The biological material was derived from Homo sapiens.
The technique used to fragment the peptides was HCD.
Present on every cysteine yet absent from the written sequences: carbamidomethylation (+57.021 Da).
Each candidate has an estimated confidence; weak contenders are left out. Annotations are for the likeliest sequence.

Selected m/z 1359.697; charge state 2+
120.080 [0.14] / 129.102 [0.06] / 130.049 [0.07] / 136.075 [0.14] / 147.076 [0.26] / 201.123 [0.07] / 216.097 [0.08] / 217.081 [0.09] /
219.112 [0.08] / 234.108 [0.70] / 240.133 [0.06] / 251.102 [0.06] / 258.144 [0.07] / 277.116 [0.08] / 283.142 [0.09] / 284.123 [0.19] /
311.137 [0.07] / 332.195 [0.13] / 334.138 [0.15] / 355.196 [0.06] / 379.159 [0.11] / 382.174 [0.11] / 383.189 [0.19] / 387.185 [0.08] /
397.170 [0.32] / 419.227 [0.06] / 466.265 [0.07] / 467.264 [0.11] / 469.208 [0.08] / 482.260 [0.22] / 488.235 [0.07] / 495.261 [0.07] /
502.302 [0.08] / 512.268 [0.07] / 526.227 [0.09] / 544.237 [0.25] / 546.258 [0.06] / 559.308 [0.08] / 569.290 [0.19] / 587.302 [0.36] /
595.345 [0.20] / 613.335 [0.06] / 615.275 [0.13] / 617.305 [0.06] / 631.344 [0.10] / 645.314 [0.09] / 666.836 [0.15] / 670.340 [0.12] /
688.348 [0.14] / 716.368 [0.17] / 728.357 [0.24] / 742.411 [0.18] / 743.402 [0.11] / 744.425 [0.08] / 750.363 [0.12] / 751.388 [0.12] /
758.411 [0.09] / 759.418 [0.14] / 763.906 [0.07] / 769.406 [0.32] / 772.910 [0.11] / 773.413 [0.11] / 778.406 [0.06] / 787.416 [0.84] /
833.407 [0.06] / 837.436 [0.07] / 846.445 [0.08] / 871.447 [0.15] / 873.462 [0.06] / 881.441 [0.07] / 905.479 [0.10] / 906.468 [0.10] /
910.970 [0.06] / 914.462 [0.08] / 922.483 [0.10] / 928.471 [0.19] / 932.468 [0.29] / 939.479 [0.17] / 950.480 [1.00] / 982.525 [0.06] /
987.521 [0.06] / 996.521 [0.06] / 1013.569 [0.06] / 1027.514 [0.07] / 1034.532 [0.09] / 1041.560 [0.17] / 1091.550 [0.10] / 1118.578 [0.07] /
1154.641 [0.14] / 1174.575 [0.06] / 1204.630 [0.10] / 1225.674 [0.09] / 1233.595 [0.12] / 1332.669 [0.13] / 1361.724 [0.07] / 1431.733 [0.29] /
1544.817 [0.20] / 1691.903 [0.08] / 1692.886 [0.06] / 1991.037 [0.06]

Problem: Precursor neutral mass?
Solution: Mass (neutral) 2717.379 Da, computed as (m/z − 1.00728) × 2.

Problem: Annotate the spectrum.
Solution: 147.076 y1 +Q, 234.108 y2 +S, 397.170 y3 +Y, 544.237 y4 +F, 615.275 y5 +A, 728.357 y6 +L, 1027.514 y9 +EGI, 1174.575 y10 +F, 258.144 b2 +KE, 387.185 b3 +E, 488.235 b4 +T, 587.302 b5 +V, 688.348 b6 +T, 787.416 b7 +V, 950.480 b8 +Y, 1118.578 b10 +PA, 1233.595 b11 +D, 1332.669 b12 +V, 666.836 b12++, 1431.733 b13 +V, 716.368 b13++, 1544.817 b14 +L, 772.910 b14++, 846.445 b15++ +F, 910.970 b16++ +E, 939.479 b17++ +G, 1991.037 b18 +I, 130.049 y1-NH3, 216.097 y2-H2O, 217.081 y2-NH3, 379.159 y3-H2O, 526.227 y4-H2O, 881.441 y8-NH3, 240.133 b2-H2O, 569.290 b5-H2O, 670.340 b6-H2O, 769.406 b7-H2O, 932.468 b8-H2O, 763.906 b14-H2O++, 837.436 b15-H2O++, 559.308 a5, 759.418 a7, 922.483 a8, 201.123 internal TV, 219.112 internal AF, 251.102 internal YS, 277.116 internal FE, 283.142 internal FY-CO, 284.123 internal PAD, 311.137 internal FY, 332.195 internal LAF, 334.138 internal FEG, 382.174 internal AFY, 383.189 internal PADV, 469.208 internal AFYS, 482.260 internal PADVV, 495.261 internal LAFY, 595.345 internal PADVVL, 120.080 immonium F, 136.075 immonium Y, 773.413 b14++ isotope

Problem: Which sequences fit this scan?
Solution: KEETVTVYPADVVLFEGILAFYSQ
ID confidence: very strong

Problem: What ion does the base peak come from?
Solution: The peak at m/z 950.480 comes from b8, that is, the first 8 residues (KEETVTVY), charge 1+.

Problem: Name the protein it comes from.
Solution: Uridine-cytidine kinase 2 (UCK2, Q9BZX2), residues 120 to 143.